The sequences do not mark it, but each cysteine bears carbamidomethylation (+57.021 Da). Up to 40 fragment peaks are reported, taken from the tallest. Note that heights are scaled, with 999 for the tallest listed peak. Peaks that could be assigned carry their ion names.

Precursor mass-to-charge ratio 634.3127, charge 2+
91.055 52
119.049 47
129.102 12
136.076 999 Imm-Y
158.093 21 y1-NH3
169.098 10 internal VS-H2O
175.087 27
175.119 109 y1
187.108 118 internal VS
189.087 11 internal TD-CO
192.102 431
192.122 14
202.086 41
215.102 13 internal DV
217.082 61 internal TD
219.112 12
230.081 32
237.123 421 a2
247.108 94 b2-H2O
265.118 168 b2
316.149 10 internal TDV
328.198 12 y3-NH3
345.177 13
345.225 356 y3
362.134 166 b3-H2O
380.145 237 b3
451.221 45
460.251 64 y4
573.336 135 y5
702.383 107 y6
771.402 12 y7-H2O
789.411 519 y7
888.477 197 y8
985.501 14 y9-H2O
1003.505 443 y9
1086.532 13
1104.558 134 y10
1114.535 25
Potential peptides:
1) YTDVSELDGLR	99%
Modified residues: none | Chemical formula: C54H86N14O21 | Calculated mass: 1266.6092 Da | Error: +1.3 ppm | Cleavages seen: 9 of 10 | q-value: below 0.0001 | Precursor neutral mass: 1266.611 Da | Order taken from the database: G9-L10

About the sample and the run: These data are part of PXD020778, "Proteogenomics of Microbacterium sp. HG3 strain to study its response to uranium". The sample was obtained from Microbacterium sp. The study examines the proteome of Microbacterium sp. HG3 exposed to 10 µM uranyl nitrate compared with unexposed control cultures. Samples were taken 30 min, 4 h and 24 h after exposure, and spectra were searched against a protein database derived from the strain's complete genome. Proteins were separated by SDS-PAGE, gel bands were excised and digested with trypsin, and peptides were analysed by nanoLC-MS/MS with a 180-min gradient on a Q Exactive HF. Cleavage enzyme: trypsin. Which instrument? Q Exactive HF.